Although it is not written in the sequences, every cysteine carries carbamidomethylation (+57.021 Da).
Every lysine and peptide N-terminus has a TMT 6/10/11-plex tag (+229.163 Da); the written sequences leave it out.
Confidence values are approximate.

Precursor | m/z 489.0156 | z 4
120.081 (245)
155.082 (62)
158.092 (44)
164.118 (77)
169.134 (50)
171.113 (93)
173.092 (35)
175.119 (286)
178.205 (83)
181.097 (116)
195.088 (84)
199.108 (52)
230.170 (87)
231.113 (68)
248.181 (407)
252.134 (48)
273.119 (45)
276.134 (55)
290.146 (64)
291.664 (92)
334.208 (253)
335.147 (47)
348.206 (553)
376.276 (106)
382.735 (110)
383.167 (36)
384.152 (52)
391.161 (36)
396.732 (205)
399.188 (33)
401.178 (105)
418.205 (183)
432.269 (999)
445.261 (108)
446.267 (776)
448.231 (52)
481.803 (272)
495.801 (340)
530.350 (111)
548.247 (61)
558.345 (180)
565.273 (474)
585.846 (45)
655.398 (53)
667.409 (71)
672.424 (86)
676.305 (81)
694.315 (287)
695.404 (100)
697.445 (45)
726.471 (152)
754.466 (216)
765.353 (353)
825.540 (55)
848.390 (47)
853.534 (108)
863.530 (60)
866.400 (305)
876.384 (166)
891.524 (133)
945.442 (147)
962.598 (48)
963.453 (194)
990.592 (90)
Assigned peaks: 175.119 y1 +R | 290.146 y2 +D | 418.205 y3 +Q | 565.273 y4 +F | 694.315 y5 +E | 765.353 y6 +A | 866.400 y7 +T | 963.453 y8 +P | 291.664 b4++ | 695.404 b5 +I | 348.206 b5++ | 396.732 b6++ +P | 891.524 b7 +V | 446.267 b7++ | 990.592 b8 +V | 495.801 b8++ | 158.092 y1-NH3 | 273.119 y2-NH3 | 401.178 y3-NH3 | 548.247 y4-NH3 | 676.305 y5-H2O | 848.390 y7-H2O | 945.442 y8-H2O | 585.846 b10-H2O++ | 667.409 a5 | 863.530 a7 | 962.598 a8 | 155.082 int(TA-H2O) | 171.113 int(PT-CO) | 173.092 int(TA) | 181.097 int(PT-H2O) | 199.108 int(PT) | 276.134 int(FQ) | 391.161 int(FQD) | 399.188 int(PTAE) | 120.081 imm F | 230.170 whole tag
Rank 1: HGGTIPVVPTAEFQDR, probability 0.99
Chemical formula: C84[13C]4H138N23[15N]O26
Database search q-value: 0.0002
Residues the ladder does not order: H1-T4

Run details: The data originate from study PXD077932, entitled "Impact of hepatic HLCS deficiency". The origin of the sample is Mus musculus. Recorded for this sample: run type: fraction series; material: liver; genotype: Hlcs floxed; time: 24 h fasted; tmt mix: eGFP-injected control and iCre-injected Hlcs liver knockout; fraction: 2. Proteins were proteolysed with trypsin. The instrument in this experiment was Orbitrap Fusion Lumos; ions were fragmented by HCD.